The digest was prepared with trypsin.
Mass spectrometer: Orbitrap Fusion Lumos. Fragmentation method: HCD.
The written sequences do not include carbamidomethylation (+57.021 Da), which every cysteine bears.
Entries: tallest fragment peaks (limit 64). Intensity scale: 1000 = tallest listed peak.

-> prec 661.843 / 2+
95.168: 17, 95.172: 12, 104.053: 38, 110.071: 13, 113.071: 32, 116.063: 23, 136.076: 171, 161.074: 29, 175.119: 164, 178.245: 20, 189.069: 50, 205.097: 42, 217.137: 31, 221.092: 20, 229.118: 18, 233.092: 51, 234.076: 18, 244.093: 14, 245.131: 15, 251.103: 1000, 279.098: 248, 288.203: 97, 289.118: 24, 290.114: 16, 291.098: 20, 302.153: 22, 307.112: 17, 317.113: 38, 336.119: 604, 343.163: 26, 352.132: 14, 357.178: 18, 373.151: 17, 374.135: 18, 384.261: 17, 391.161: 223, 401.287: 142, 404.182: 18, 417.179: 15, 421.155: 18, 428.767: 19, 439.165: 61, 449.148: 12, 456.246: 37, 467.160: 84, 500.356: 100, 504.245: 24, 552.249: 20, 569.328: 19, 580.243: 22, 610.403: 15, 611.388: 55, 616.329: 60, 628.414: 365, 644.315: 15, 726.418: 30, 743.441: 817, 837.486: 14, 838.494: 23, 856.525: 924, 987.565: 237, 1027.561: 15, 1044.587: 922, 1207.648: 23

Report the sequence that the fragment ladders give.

The precursor sits at m/z 661.843 with charge 2+, so the neutral mass is 1321.671 Da.

y fragments, read from the C-terminus, starting with one water and one proton (19.018):
y1 175.119: +156.101 = R
y2 288.203: +113.084 = L/I
y3 401.287: +113.084 = L/I
y4 500.356: +99.069 = V
y5 628.414: +128.058 = Q
y6 743.441: +115.027 = D
y7 856.525: +113.084 = L/I
y8 987.565: +131.040 = M
y9 1044.587: +57.022 = G
y10 1207.648: +163.061 = Y
From the end of the y ladder to the whole peptide (MH+): 115.03 = D

b series, N-terminal residue first, counted from a proton (1.007):
b2 279.098: +278.091 = perhaps D + Y, or F + M, or M + M(+15.99) (order unknown)
b3 336.119: +57.021 = G
b4 467.160: +131.041 = M
b5 580.243: +113.083 = L/I

The spectrum is assigned to DYGMIDQVLIR, calculated mass 1321.670 Da. These steps cannot tell L from I.

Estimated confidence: 99%
Peak labels:
ion	m/z
y1	175.119
y2	288.203
y3	401.287
y4	500.356
y5	628.414
y6	743.441
y7	856.525
y7(2+)	428.767
y8	987.565
y9	1044.587
y10	1207.648
b2	279.098
b3	336.119
b4	467.160
b5	580.243
y3-17	384.261
y5-17	611.388
y6-17	726.418
y9-17	1027.561
b4-18	449.148
a2	251.103
a4	439.165
a5	552.249
internal GM-28	161.074
internal GM	189.069
internal MI-28	217.137
internal YG	221.092
internal ID	229.118
internal DQ	244.093
internal MI	245.131
internal GMI	302.153
internal DQV	343.163
internal YGM	352.132
internal IDQ	357.178
internal GMID	417.179
internal IDQV	456.246
immonium M	104.053
immonium Y	136.076